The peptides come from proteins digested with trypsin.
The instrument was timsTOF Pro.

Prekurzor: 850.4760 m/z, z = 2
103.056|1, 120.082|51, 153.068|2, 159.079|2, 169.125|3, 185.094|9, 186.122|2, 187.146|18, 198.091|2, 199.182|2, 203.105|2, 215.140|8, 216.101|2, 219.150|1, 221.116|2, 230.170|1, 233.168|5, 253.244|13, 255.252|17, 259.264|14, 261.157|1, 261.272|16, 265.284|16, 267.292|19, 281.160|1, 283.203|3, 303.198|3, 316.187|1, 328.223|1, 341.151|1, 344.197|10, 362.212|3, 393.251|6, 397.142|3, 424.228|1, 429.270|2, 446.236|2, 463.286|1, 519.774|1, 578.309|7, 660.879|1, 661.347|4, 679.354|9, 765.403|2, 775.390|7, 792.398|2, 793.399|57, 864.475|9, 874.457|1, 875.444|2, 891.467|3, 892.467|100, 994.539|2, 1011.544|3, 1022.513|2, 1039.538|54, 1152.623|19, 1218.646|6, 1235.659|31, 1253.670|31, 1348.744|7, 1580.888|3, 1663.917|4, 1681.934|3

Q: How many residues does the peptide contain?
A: 13 residues.

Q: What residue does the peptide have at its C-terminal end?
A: Threonine, symbol T.

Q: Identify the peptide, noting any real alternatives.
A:
1. [TMTpro]-GTDTNVFITILTT (0.99)

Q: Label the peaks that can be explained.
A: 221.116 [y2 +TT], 463.286 [b2 +[TMTpro]-GT], 578.309 [b3 +D], 679.354 [b4 +T], 793.399 [b5 +N], 892.467 [b6 +V], 1039.538 [b7 +F], 1152.623 [b8 +I], 1253.670 [b9 +T], 1580.888 [b12 +ILT], 203.105 [y2-H2O], 316.187 [y3-H2O], 429.270 [y4-H2O], 661.347 [b4-H2O], 775.390 [b5-H2O], 874.457 [b6-H2O], 875.444 [b6-NH3], 1022.513 [b7-NH3], 1235.659 [b9-H2O], 1348.744 [b10-H2O], 765.403 [a5], 864.475 [a6], 1011.544 [a7], 187.146 [int. IT-CO], 215.140 [int. IT], 328.223 [int. ITI], 120.082 [imm F]